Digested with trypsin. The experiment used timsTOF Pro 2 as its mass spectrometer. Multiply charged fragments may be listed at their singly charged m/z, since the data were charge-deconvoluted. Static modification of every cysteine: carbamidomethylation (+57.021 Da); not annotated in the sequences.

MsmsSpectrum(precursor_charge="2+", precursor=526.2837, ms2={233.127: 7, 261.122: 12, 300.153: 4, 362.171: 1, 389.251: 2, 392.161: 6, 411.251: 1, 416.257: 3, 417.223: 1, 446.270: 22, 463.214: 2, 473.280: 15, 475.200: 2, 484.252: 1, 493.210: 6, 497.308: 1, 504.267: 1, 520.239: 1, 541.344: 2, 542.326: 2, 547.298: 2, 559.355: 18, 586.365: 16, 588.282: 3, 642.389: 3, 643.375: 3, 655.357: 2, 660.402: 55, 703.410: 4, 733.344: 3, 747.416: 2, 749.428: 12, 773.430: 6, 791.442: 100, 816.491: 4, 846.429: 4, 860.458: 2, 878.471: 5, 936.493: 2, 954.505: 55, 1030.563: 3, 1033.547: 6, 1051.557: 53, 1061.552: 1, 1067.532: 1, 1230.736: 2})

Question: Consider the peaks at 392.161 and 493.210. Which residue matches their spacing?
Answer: The separation is 101.049, consistent with threonine (T) at residue mass 101.048.

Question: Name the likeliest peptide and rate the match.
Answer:
* PYMTLGTLR [0.99]

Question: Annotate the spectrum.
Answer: a2 at 233.127; b2 at 261.122; y3 at 389.251; b3 at 392.161; y4 at 446.270; b4-18 at 475.200; b4 at 493.210; y5-18 at 541.344; y5-17 at 542.326; y5 at 559.355; b5-18 at 588.282; y6-18 at 642.389; y6-17 at 643.375; y6 at 660.402; y7-18 at 773.430; y7 at 791.442; y8-18 at 936.493; y8 at 954.505; parent at 1051.557

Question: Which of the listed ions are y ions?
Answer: y3, y4, y5, y6, y7 and y8.